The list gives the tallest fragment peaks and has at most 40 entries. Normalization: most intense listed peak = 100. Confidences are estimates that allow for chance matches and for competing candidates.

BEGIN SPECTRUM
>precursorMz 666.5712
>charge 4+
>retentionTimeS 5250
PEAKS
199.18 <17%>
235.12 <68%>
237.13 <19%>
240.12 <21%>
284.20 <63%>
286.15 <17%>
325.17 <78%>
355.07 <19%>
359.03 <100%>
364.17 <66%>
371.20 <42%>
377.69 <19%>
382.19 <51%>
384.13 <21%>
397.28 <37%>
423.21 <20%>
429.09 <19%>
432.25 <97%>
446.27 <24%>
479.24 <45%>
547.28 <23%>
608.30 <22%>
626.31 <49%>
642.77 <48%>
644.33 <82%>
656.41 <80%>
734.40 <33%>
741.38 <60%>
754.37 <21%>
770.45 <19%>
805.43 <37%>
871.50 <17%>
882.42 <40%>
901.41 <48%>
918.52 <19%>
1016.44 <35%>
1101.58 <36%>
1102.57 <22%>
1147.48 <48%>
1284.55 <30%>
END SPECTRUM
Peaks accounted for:
mz,ion
432.25,y4
547.28,y5 +D
644.33,y6 +P
741.38,y7 +P
371.20,y7 2+
901.41,y8 +C[Carbamidomethyl]
1016.44,y9 +D
1147.48,y10 +M
1284.55,y11 +H
642.77,y11 2+
235.12,b2 +HP
382.19,b3 +F
479.24,b4 +P
240.12,b4 2+
626.31,b5 +F
754.37,b6 +Q
377.69,b6 2+
882.42,b7 +Q
364.17,b3-H2O
608.30,b5-H2O
237.13,int VH
286.15,int VW
384.13,int HMD
423.21,int WVH
Interpretation: HPFPFQQLVWVHMDC[Carbamidomethyl]PPDGSLR
How sure: almost certain, 99%
PTMs: carbamidomethylation on C15; Calculated mass: 2662.2573 Da; Intensity explained: 61%; Measured neutral mass: 2662.256 Da

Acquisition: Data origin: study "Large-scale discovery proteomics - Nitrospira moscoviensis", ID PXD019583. Organism: Nitrospira moscoviensis. Sample details: run type: fraction series; strain: M-1; genome: NZ_CP011801.1; material: cells; medium: NOB mineral salts medium with nitrite; setting: membrane bioreactor, steady state; extract: soluble protein fraction, high pH reversed-phase fractionated; fraction: high pH fraction 8. Digestion: trypsin. What were the spectra measured on? Q Exactive.